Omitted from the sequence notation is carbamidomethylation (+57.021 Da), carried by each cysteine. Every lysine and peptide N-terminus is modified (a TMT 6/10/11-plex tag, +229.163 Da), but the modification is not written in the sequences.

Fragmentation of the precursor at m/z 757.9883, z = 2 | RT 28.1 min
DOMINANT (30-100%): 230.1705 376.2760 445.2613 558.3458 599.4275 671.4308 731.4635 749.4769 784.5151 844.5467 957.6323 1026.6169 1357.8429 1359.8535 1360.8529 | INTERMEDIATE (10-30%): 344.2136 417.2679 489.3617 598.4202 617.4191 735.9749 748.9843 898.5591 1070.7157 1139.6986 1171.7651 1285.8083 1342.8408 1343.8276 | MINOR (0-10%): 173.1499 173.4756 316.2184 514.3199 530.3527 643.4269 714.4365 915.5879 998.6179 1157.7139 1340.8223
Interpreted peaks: y1 +K (376.2760), y2 +L (489.3617), y3 +Q (617.4191), y4 +N (731.4635), y5 +L (844.5467), y6 +L (957.6323), y7 +L (1070.7157), y8 +T (1171.7651), b1 +N (344.2136), b2 +T (445.2613), b3 +L (558.3458), b4 +L (671.4308), b5 +L (784.5151), b6 +N (898.5591), b7 +Q (1026.6169), b8 +L (1139.6986), y4-NH3 (714.4365), a1 (316.2184), a2 (417.2679), a3 (530.3527), a7 (998.6179), p-H2O^2+ (748.9843), p-NH3^2+ (749.4769), whole tag (230.1705)
Ranking:
1. NTLLLNQLK (0.99)
Modified residues: only the fixed ones
Explained intensity: 72%
Source protein: MIR domain-containing protein (CHLRE_16g665450v5, A0A2K3CTW4)
Location: 1075-1083
Species: Chlamydomonas reinhardtii

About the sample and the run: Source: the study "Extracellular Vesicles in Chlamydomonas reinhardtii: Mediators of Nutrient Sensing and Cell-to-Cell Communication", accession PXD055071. Species sampled: Chlamydomonas reinhardtii. Sample conditions: material: extracellular vesicles from culture medium. Protease: trypsin. Note that the data were acquired on Orbitrap Fusion with HCD fragmentation.